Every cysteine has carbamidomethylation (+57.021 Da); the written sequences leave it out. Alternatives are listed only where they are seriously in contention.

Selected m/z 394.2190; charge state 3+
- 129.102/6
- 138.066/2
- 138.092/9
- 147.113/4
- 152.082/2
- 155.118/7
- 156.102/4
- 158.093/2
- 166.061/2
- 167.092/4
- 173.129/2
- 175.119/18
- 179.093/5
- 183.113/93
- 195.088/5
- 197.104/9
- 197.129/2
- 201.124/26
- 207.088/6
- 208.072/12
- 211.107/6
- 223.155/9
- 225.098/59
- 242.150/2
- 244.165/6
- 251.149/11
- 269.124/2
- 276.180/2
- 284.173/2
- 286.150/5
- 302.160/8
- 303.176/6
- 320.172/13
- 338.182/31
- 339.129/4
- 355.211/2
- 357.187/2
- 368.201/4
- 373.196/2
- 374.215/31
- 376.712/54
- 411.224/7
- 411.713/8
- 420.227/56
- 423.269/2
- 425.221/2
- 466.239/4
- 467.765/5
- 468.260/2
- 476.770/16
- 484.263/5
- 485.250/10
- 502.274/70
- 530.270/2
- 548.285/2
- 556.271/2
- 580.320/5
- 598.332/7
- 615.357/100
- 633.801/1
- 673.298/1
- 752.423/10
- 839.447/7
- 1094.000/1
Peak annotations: y1 +R at 175.12 | y2 +Q at 303.18 | y3 +A at 374.22 | y4 +Q at 502.27 | y5 +L at 615.36 | y6 +H at 752.42 | y6^2 at 376.71 | y7 +S at 839.45 | y7^2 at 420.23 | y8^2 +L at 476.77 | y1-NH3 at 158.09 | y2-NH3 at 286.15 | y3-NH3 at 357.19 | y4-H2O at 484.26 | y4-NH3 at 485.25 | y5-NH3 at 598.33 | y6-NH3^2 at 368.20 | y7-NH3^2 at 411.71 | y8-H2O^2 at 467.77 | y8-NH3^2 at 468.26 | b2-H2O at 211.11 | b4-H2O at 411.22 | b5-H2O at 548.29 | a2 at 201.12 | int SH-CO at 197.10 | int SH-H2O at 207.09 | int HL-CO at 223.16 | int SH at 225.10 | int LQ at 242.15 | int HL at 251.15 | int LSH-H2O at 320.17 | int LSH at 338.18 | int SHLQ at 466.24
ID: EVLSHLQAQR
Confidence in the match: confident
Mods: none; Formula: C50H85N17O16; Explained intensity: 75%; Bonds covered: 8 of 9; From protein: Filensin (BFSP1, Q12934); Protein's organism: Homo sapiens; Precursor neutral mass: 1179.635 Da

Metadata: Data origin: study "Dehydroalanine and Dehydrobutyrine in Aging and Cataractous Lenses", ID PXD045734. Sample: Homo sapiens. The sample: material: lens fiber cells; extract: urea-insoluble fraction. Enzyme: trypsin. The spectra come from Q Exactive, and fragmentation was by HCD.